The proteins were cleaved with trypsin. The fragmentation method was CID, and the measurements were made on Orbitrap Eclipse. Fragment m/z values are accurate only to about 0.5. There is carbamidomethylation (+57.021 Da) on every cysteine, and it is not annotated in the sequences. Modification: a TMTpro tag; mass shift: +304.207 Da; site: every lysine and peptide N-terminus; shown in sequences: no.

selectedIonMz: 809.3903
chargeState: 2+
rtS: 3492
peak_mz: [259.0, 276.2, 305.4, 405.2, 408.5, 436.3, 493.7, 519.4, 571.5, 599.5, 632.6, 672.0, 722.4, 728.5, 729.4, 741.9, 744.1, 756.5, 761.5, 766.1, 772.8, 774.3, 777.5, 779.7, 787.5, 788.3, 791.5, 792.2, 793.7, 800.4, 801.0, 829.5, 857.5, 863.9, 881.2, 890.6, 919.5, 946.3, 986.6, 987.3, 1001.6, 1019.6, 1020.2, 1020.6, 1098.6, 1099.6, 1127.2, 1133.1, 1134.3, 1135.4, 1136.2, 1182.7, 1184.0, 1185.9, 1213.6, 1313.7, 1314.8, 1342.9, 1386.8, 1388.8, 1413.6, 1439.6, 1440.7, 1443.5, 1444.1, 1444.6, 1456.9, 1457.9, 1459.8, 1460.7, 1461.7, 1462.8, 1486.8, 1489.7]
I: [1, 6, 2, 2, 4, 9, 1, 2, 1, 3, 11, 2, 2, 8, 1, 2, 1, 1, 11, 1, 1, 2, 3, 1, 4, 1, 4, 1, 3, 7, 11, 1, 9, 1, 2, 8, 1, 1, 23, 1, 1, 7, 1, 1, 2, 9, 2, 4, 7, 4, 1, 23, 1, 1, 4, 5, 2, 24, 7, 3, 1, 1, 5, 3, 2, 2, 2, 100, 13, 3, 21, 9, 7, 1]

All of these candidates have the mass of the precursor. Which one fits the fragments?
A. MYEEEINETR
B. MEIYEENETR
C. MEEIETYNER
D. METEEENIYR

Which one? A, MYEEEINETR. Matched b and y ions per candidate: 17 for A, 10 for B, 4 for C and 3 for D.

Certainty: 99%
Fragment matches:
* 276.2 = y2
* 408.5 = a1
* 436.3 = b1
* 519.4 = y4
* 599.5 = b2
* 632.6 = y5
* 728.5 = b3
* 729.4 = b3 13C
* 761.5 = y6
* 857.5 = b4
* 890.6 = y7
* 986.6 = b5
* 1019.6 = y8
* 1099.6 = b6
* 1182.7 = y9
* 1213.6 = b7
* 1342.9 = b8